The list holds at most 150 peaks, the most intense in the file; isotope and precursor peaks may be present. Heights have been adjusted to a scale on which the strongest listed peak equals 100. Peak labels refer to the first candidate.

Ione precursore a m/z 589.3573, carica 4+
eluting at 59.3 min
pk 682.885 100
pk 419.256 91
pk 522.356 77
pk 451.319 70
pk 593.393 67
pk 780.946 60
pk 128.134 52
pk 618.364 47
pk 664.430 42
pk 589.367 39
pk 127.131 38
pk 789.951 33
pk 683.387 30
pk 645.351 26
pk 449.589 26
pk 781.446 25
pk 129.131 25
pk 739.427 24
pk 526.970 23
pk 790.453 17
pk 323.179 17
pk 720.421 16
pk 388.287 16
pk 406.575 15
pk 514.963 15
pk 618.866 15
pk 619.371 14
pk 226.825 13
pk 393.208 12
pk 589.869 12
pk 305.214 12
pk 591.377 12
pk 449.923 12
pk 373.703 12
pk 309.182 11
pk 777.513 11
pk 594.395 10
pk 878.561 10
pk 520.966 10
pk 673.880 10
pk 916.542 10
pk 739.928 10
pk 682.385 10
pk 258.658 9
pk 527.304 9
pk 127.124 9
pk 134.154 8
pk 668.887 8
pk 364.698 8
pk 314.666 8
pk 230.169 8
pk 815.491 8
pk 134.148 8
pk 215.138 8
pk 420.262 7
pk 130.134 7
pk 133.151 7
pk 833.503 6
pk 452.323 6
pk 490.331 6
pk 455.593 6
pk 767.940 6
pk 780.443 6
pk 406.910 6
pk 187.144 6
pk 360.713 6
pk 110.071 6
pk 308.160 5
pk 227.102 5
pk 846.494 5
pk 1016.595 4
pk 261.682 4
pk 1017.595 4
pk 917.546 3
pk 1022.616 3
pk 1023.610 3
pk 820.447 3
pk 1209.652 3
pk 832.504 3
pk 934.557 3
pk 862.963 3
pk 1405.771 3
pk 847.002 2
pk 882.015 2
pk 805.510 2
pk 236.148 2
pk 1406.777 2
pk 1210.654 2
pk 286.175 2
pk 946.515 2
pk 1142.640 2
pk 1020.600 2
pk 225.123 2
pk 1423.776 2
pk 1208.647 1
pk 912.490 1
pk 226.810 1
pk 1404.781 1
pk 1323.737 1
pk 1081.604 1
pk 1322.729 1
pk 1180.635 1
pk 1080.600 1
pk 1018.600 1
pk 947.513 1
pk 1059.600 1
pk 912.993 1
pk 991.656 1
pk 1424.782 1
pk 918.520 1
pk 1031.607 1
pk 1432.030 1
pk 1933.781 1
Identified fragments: 451.319 y1 +K(+304.21), 522.356 y2 +A, 261.682 y2^2, 593.393 y3 +A, 664.430 y4 +A, 777.513 y5 +I, 878.561 y6 +T, 805.510 y10^2, 419.256 b1 +(+304.21)-N, 673.880 b7-NH3^2, 780.946 b9-NH3^2, 187.144 internal IT-CO, 215.138 internal IT, 286.175 internal TIA, 490.331 internal GK(+304.21), 591.377 internal TGK(+304.21), 619.371 internal GK(+304.21)E, 720.421 internal TGK(+304.21)E, 305.214 intact tag, 127.124 reporter, 127.131 reporter, 128.134 reporter, 129.131 reporter, 130.134 reporter, 133.151 reporter, 134.148 reporter, 134.154 reporter, 420.262 b1 13C, 452.323 y1 13C, 594.395 y3 13C, 781.446 b9-NH3^2 13C
Proposed peptides:
  (+304.21)-NPQTGK(+304.21)EITIAAAK(+304.21), good, 90%
PTMs: a TMTpro tag on the N-terminus, a TMTpro tag on K6 and a TMTpro tag on K14
Elemental formula: C86[13C]21H183N21[15N]6O30
Calculated mass: 2353.4151 Da
Explained intensity: 49%
Bond coverage: 8 of 13
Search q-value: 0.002
Precursor neutral mass: 2353.400 Da

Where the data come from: The protein sample was treated with trypsin for digestion. Data were collected on Orbitrap Fusion Lumos.